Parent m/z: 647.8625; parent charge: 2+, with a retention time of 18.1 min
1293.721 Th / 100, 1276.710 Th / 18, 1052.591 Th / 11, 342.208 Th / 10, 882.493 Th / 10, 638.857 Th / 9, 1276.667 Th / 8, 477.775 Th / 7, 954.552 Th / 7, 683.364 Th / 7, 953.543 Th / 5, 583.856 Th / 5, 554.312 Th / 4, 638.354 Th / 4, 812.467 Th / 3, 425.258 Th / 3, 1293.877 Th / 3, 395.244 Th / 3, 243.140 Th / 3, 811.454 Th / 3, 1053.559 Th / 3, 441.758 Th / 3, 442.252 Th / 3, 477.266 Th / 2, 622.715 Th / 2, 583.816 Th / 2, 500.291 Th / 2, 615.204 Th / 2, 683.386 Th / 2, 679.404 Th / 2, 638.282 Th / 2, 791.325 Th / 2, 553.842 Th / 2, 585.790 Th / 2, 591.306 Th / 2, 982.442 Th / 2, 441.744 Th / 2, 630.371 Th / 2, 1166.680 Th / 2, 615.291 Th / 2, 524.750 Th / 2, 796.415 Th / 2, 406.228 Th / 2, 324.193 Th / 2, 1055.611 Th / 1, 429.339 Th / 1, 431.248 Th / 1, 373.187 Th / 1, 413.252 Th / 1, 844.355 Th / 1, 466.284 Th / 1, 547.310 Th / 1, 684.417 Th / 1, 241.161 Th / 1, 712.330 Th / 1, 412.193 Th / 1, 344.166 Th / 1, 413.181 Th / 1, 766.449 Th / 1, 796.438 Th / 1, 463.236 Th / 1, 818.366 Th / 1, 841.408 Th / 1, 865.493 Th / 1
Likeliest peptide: ELVAAKEELHR (99%)
Formula: C56H95N17O18 | Backbone bonds with an ion: 7 of 10 | Stretches of unproven order: E1-L2, L9-R11
Labelled peaks: 243.140 [b2], 324.193 [b3-18], 342.208 [b3], 406.228 [y6^2], 425.258 [y3], 441.744 [y7^2], 477.266 [y8^2], 554.312 [y4], 638.857 [parent-18^2], 683.364 [y5], 811.454 [y6], 882.493 [y7], 953.543 [y8], 1052.591 [y9]

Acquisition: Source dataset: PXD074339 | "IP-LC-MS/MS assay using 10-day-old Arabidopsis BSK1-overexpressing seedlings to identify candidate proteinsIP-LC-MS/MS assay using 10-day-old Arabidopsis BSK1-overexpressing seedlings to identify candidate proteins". Material from Arabidopsis thaliana was analysed. The sample: material: seedlings; time: 10 days; extract: anti-GFP immunoprecipitation. Protein cleavage by trypsin. Acquisition: CID on timsTOF Pro.